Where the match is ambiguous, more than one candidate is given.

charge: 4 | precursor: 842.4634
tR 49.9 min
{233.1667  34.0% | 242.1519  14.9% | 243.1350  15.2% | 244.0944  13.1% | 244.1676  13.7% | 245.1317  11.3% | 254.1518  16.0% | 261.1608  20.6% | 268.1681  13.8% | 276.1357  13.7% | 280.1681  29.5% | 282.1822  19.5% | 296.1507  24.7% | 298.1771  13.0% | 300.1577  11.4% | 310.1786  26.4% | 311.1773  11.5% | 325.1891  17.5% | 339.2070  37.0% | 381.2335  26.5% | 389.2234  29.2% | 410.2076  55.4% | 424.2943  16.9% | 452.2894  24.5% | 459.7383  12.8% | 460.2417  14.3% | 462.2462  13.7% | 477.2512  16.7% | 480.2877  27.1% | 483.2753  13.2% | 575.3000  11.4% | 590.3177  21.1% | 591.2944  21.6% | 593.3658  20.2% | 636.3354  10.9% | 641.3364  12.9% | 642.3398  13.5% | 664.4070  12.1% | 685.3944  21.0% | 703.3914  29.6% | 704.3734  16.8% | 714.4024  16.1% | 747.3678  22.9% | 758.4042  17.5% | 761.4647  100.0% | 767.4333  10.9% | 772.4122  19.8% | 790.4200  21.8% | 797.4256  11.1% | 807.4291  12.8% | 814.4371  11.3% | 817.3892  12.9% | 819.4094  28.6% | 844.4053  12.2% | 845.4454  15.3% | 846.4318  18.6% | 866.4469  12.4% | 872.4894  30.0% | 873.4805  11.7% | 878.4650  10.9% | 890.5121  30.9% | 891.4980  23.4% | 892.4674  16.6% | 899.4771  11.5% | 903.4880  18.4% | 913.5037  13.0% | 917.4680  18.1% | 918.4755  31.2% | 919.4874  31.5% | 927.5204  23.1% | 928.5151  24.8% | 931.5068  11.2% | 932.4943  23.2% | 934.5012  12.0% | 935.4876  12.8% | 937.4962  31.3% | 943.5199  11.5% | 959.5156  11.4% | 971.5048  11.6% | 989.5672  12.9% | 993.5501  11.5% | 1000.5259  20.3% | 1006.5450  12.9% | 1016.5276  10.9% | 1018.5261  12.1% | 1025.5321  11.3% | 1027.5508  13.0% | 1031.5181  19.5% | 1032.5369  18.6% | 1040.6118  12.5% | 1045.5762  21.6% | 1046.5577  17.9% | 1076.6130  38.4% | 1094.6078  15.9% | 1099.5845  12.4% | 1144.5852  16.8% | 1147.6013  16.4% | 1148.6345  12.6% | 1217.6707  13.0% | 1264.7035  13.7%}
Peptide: IFQWQNVDLPGGLHQLSFPLSVEPALGIYK
P(correct): 90%
Mods: none
Theoretical neutral mass: 3365.7812 Da
Error: +12.8 ppm
Intensity explained: 39%
Cleavages seen: 15 of 29
Neutral mass: 3365.824 Da
Peak annotations: 310.1786 (y2); 480.2877 (y4); 593.3658 (y5); 664.4070 (y6); 761.4647 (y7); 381.2335 (y7++); 890.5121 (y8); 989.5672 (y9); 1076.6130 (y10); 1006.5450 (y18++); 931.5068 (y26+++); 993.5501 (y27+++); 261.1608 (b2); 389.2234 (b3); 575.3000 (b4); 817.3892 (b6); 1031.5181 (b8); 1144.5852 (b9); 872.4894 (y8-H2O); 873.4805 (y8-NH3); 1217.6707 (y23-NH3++); 1032.5369 (b18-NH3++); 233.1667 (a2); 242.1519 (int. ALG); 268.1681 (int. LPG); 280.1681 (int. PLS-H2O); 282.1822 (int. PAL); 298.1771 (int. PLS); 325.1891 (int. LPGG); 339.2070 (int. PALG); 452.2894 (int. PALGI); 462.2462 (int. PGGLH)

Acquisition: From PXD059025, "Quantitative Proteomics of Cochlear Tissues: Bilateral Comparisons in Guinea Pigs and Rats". Species in the dataset: Rattus norvegicus and Cavia porcellus. Recorded for this sample: run type: fraction series; material: cochlea (whole tissue); health: healthy; extract: SDS-PAGE in-gel trypsin digest; fraction: gel slice 2. The protein sample was treated with trypsin for digestion. Fragmentation: HCD; instrument: Q Exactive.